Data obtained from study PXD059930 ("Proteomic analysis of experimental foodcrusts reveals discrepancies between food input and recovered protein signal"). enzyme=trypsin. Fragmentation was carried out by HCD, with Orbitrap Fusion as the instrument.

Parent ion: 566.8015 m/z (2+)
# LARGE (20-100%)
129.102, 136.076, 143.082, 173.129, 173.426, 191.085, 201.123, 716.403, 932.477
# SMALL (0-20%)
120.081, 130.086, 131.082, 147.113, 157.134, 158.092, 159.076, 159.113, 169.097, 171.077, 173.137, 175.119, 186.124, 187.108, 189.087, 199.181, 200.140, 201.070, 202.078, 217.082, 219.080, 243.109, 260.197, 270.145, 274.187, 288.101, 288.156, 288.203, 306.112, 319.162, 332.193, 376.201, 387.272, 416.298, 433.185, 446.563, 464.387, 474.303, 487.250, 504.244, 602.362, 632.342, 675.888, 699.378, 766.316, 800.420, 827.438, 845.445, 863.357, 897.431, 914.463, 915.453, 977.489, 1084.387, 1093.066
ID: SLSENQSLVR (prob. 99%)
PTMs: none; Chemical formula: C46H81N15O18; Monoisotopic mass: 1131.5884 Da; Mass error: +0.0 ppm; Explained intensity: 51%; Bond coverage: 8 of 9; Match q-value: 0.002; Specificity: one end was not made by the enzyme; Stretches of unproven order: S1-L2
Marked peaks:
y1-17 158.092
a2 173.129
y1 175.119
int. SE-28 189.087
b2 201.123
int. SE 217.082
int. NQ 243.109
b3-18 270.145
y2 274.187
b3 288.156
y3 387.272
y4 474.303
y5 602.362
y6-17 699.378
y6 716.403
y7-18 827.438
y7 845.445
y8-18 914.463
y8-17 915.453
y8 932.477